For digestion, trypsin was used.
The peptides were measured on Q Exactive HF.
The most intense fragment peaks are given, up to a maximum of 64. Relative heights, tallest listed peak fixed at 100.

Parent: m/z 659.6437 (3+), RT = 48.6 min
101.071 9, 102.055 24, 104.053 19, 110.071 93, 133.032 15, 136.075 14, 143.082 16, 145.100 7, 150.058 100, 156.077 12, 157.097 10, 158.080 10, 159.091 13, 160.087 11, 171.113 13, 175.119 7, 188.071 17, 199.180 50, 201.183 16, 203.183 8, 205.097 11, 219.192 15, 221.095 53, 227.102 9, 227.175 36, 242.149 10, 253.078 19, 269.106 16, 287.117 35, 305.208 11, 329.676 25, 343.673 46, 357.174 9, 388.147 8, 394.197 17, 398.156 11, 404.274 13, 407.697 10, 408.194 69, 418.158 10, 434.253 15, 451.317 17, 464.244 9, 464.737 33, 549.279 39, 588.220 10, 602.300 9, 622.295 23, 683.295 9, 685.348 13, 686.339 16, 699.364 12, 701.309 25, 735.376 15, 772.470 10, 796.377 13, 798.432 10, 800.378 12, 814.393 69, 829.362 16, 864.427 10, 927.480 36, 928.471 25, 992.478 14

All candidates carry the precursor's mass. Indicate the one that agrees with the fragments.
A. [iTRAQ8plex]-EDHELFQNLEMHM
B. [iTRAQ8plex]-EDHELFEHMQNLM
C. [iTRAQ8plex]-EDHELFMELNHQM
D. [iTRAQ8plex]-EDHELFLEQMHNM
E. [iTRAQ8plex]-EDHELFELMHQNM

Candidate A.

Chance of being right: 99%
Fragment matches:
150.06	y1
287.12	y2
418.16	y3
434.25	b1
549.28	b2
686.34	b3
343.67	b3²⁺
408.19	b4²⁺
928.47	b5
464.74	b5²⁺
602.30	b7²⁺
269.11	y2-H2O
357.17	internal NLE
101.07	immonium Q
102.06	immonium E
104.05	immonium M
110.07	immonium H